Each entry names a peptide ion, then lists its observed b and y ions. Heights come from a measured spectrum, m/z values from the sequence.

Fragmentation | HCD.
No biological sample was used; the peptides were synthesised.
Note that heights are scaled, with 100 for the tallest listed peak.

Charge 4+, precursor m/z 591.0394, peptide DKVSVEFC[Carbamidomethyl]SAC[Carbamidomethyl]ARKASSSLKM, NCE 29
(1009.976,5) y(18)(2+)
(966.460,7) y(17)(2+)
(916.926,22) y(16)(2+)
(852.405,34) y(15)(2+)
(805.409,16) b(7)
(778.871,75) y(14)(2+)
(738.033,12) b(20)(3+)
(723.371,4) y(7)
(706.676,29) y(19)(3+)
(698.855,100) y(13)(2+)
(695.335,5) b(19)(3+)
(673.653,26) y(18)(3+)
(658.341,40) b(6)
(655.339,32) y(12)(2+)
(652.333,7) y(6)
(644.643,9) y(17)(3+)
(619.821,22) y(11)(2+)
(611.620,12) y(16)(3+)
(568.606,25) y(15)(3+)
(565.301,10) y(5)
(546.929,2) b(14)(3+)
(539.805,4) y(10)(2+)
(529.298,18) b(5)
(519.583,21) y(14)(3+)
(504.287,2) y(9)(2+)
(483.223,3) b(8)(2+)
(466.239,7) y(13)(3+)
(437.229,5) y(12)(3+)
(430.230,10) b(4)
(426.236,2) y(8)(2+)
(403.208,4) b(7)(2+)
(391.237,1) y(3)
(343.198,21) b(3)
(329.674,4) b(6)(2+)
(278.153,10) y(2)
(244.129,26) b(2)
(150.058,42) y(1)

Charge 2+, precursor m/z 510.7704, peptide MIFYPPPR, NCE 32
(889.493,5) y(7)
(776.409,69) y(6)
(629.341,33) y(5)
(466.277,100) y(4)
(445.250,5) y(7)(2+)
(392.200,16) b(3)
(388.708,9) y(6)(2+)
(369.224,11) y(3)
(315.174,2) y(5)(2+)
(245.132,43) b(2)
(233.642,20) y(4)(2+)
(175.119,5) y(1)

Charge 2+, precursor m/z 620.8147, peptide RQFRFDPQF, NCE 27
(1084.521,1) y(8)
(956.462,1) y(7)
(850.432,11) b(6)
(809.394,1) y(6)
(735.405,1) b(5)
(653.293,1) y(5)
(588.336,1) b(4)
(538.275,2) b(8)(2+)
(506.225,1) y(4)
(474.246,1) b(7)(2+)
(432.235,1) b(3)
(425.720,100) b(6)(2+)
(391.198,14) y(3)
(368.206,1) b(5)(2+)
(294.672,1) b(4)(2+)
(294.145,1) y(2)
(285.167,1) b(2)
(166.086,1) y(1)

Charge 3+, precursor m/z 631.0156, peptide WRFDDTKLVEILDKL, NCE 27
(1161.605,2) b(9)
(1062.537,3) b(8)
(949.453,18) b(7)
(942.587,27) y(8)
(880.473,15) b(14)(2+)
(829.503,37) y(7)
(821.358,28) b(6)
(816.425,59) b(13)(2+)
(774.930,1) y(13)(2+)
(758.912,20) b(12)(2+)
(730.435,36) y(6)
(720.310,85) b(5)
(702.370,33) b(11)(2+)
(645.828,25) b(10)(2+)
(643.882,6) y(11)(2+)
(605.283,11) b(4)
(601.392,22) y(5)
(586.368,100) y(10)(2+)
(581.306,45) b(9)(2+)
(535.845,8) y(9)(2+)
(531.772,55) b(8)(2+)
(490.256,1) b(3)
(488.308,17) y(4)
(475.230,17) b(7)(2+)
(471.797,5) y(8)(2+)
(415.255,3) y(7)(2+)
(411.182,1) b(6)(2+)
(375.224,19) y(3)
(343.188,4) b(2)
(260.197,31) y(2)
(132.102,16) y(1)